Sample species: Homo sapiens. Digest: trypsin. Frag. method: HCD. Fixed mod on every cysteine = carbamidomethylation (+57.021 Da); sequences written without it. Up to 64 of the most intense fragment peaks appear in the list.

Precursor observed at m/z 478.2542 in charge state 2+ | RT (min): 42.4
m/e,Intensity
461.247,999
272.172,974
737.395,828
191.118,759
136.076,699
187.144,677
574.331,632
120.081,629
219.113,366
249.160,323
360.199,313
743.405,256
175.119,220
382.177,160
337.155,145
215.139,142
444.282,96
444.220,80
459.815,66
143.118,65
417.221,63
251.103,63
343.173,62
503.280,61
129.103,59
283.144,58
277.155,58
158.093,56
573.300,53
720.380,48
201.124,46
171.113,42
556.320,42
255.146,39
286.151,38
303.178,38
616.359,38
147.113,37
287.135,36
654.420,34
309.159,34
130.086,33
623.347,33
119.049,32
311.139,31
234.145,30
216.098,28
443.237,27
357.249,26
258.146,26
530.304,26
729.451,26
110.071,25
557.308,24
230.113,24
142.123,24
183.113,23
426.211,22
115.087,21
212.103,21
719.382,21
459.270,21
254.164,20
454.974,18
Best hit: AFYITGGAR
ID confidence: confident
Chemical formula: C44H66N12O12 | Theoretical neutral mass: 954.4923 Da | Intensity explained: 73% | Protein match: Arylsulfatase G (ARSG, Q96EG1) | Location: 430-438 | Species: Homo sapiens | Neutral mass: 954.494 Da
Fragment ions: y1 (175.119) | y3 (303.178) | y4 (360.199) | y5 (461.247) | y6 (574.331) | y7 (737.395) | b2 (219.113) | b3 (382.177) | y1-NH3 (158.093) | y3-NH3 (286.151) | y4-NH3 (343.173) | y5-H2O (443.237) | y5-NH3 (444.220) | y6-H2O (556.320) | y6-NH3 (557.308) | y7-H2O (719.382) | a2 (191.118) | int. IT-CO (187.144) | int. IT (215.139) | int. TGG (216.098) | int. YI-CO (249.160) | int. YI (277.155) | int. FY-CO (283.144) | int. TGGA (287.135) | int. FY (311.139) | immonium F (120.081) | immonium Y (136.076)